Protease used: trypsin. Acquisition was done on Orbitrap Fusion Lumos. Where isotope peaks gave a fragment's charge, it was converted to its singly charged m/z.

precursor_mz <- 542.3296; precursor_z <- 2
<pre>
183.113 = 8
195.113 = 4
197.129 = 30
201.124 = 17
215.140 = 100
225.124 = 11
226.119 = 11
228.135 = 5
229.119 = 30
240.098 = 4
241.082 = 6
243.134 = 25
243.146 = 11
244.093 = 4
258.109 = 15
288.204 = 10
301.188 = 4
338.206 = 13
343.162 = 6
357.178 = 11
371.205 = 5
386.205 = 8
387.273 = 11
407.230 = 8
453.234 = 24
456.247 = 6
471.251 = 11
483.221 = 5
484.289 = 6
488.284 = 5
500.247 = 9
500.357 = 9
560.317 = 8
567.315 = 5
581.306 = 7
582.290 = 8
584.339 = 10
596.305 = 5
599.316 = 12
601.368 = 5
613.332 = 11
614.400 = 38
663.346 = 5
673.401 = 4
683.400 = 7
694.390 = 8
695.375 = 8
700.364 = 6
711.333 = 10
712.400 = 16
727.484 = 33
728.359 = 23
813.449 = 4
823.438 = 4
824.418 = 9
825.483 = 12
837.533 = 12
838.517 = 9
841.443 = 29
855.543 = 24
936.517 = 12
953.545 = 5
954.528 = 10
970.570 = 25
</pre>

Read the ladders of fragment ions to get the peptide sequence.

The 2+ precursor at m/z 542.3296 corresponds to a neutral mass of 1082.645 Da.

y-ion series, C-terminus onward, starting at 19.018 (water plus a proton):
y2 288.204: +269.186 = possibly L/I + R (order not shown)
y3 387.273: +99.069 = V
y4 500.357: +113.084 = L/I
y5 614.400: +114.043 = N
y6 727.484: +113.084 = L/I
y7 855.543: +128.059 = Q
y8 970.570: +115.027 = D
Remaining mass between the last y ion and MH+: 113.08 = L/I

We read the b series from the N-terminus, starting from a proton (1.007):
b2 229.119: +228.112 = possibly D + L/I, or E + V, or M + P (order not shown)
b3 357.178: +128.059 = Q

Combined: LDQLNLV[269.186]. These steps give only the mass of each gap. Any L could be I.

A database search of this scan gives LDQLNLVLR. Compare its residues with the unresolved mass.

269.186: LR, 269.185 by calculation
The whole peptide comes to 1082.645 Da, against 1082.645 measured.

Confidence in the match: 99%
Marked peaks: 201.124 = a2 | 229.119 = b2 | 288.204 = y2 | 357.178 = b3 | 387.273 = y3 | 453.234 = b4-17 | 500.357 = y4 | 614.400 = y5 | 727.484 = y6 | 838.517 = y7-17 | 855.543 = y7 | 953.545 = y8-17 | 970.570 = y8